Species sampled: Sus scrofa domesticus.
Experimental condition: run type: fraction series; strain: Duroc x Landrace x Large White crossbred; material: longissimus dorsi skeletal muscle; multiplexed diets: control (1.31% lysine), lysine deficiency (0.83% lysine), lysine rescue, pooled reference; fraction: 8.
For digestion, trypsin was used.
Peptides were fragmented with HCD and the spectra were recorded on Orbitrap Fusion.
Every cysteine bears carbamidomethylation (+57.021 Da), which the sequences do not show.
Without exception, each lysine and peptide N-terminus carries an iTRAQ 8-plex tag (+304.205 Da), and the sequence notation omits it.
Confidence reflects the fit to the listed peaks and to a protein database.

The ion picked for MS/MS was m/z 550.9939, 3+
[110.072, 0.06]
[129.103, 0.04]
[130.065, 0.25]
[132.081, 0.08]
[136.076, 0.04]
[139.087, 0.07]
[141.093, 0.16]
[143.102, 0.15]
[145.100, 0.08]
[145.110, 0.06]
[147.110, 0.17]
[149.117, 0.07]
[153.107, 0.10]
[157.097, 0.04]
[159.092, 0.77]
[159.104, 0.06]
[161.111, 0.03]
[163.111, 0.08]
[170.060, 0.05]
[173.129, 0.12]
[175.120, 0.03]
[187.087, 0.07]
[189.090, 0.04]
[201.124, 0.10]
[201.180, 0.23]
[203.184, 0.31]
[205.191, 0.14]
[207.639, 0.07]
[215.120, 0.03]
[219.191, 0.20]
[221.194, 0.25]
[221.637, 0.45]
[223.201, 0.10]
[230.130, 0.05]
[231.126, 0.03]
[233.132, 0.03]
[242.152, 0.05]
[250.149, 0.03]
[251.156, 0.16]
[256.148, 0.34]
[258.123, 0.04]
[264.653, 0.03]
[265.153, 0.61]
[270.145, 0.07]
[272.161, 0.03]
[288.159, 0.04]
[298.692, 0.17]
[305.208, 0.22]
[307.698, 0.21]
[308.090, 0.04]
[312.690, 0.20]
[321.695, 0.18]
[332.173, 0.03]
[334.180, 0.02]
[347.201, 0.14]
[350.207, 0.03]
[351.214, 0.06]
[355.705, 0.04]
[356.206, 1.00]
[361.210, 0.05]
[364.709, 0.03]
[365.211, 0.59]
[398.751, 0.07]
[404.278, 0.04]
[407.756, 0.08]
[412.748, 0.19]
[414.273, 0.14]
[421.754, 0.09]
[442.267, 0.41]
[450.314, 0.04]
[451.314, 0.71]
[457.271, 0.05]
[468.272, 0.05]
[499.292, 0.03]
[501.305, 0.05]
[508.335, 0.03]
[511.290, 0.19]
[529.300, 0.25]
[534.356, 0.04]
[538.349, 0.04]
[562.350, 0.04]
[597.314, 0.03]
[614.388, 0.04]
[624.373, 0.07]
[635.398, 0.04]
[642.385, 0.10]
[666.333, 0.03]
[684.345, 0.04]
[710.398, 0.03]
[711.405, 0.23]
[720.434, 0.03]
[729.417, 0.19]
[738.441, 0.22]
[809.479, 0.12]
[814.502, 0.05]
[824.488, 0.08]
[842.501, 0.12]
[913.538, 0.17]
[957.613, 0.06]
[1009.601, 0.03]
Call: HSISLAWTK, 99%
Mods: only the fixed ones | Theoretical neutral mass: 1649.9714 Da | Mass error: -7.0 ppm | Intensity explained: 61% | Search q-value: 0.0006
Fragment matches: 356.206 -> b4-H2O^2, 159.092 -> W immonium, 451.314 -> y1, 265.153 -> b2^2, 365.211 -> b4^2, 221.637 -> b1^2, 442.267 -> b1, 256.148 -> b2-H2O^2, 529.300 -> b2, 711.405 -> b4-H2O, 738.441 -> y3, 312.690 -> b3-H2O^2, 412.748 -> b5-H2O^2, 511.290 -> b2-H2O, 729.417 -> b4, 321.695 -> b3^2, 913.538 -> b6, 414.273 -> a1, 173.129 -> int SI-CO, 809.479 -> y4, 842.501 -> b5, 642.385 -> b3, 201.124 -> int SI, 421.754 -> b5^2, 824.488 -> b5-H2O, 624.373 -> b3-H2O, 110.072 -> H immonium, 361.210 -> y3-NH3^2, 457.271 -> b6^2, 501.305 -> a2, 814.502 -> a5, 258.123 -> int AW, 614.388 -> a3, 534.356 -> y2-H2O, 720.434 -> y3-H2O, 272.161 -> int SLA, 1009.601 -> y6